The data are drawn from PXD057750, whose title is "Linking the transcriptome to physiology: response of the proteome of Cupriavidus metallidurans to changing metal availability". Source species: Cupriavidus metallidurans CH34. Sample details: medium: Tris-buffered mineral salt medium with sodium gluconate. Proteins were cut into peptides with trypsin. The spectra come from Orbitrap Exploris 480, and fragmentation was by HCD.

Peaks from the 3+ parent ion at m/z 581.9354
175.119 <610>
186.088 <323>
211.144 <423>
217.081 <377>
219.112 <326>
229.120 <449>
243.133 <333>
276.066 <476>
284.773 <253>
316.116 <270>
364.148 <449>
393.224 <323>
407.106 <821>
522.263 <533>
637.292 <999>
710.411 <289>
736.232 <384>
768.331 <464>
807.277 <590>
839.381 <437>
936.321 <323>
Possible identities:
- SEFAEILDAMDEAFR - 99%
PTMs: none | Formula: C76H114N18O27S | Precursor error: +1.3 ppm | Bond coverage: 8 of 14 | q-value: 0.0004 | Species: Cupriavidus metallidurans | Precursor neutral mass: 1742.784 Da | Stretches of unproven order: S1-E2, A4-D8, A13-F14
Ion assignments: 637.29: y5+; 175.12: y1+; 522.26: y4+; 768.33: y6+; 364.15: b3+; 839.38: y7+; 217.08: b2+; 243.13: internal EI; 219.11: internal FA; 393.22: y3+